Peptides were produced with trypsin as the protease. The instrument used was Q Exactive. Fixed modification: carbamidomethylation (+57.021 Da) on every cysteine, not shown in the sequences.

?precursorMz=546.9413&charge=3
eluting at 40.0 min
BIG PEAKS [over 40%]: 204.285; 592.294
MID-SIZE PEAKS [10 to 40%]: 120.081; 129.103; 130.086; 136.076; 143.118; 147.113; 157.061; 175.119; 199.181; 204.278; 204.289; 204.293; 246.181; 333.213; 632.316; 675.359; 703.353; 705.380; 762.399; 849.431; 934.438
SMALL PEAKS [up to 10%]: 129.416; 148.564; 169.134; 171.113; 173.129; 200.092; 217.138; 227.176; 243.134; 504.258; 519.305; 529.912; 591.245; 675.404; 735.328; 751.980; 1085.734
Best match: ERFAQASSGIGSDSVK (confidence 99%)
Chemical formula: C68H111N21O26 | Calculated mass: 1637.8009 Da | Explained intensity: 56% | Bond coverage: 10 of 15 | Order not fixed by the main ion series: E1-A4, G11-D13
Fragment assignments: imm(F) = 120.08 | y1-H2O+ = 129.10 | y1-NH3+ = 130.09 | GI-CO internal = 143.12 | y1+ = 147.11 | GI internal = 171.11 | y2+ = 246.18 | y3+ = 333.21 | b4+ = 504.26 | y6+ = 592.29 | b5+ = 632.32 | a6+ = 675.36 | b6+ = 703.35 | y7+ = 705.38 | y8+ = 762.40 | y9+ = 849.43 | b9+ = 934.44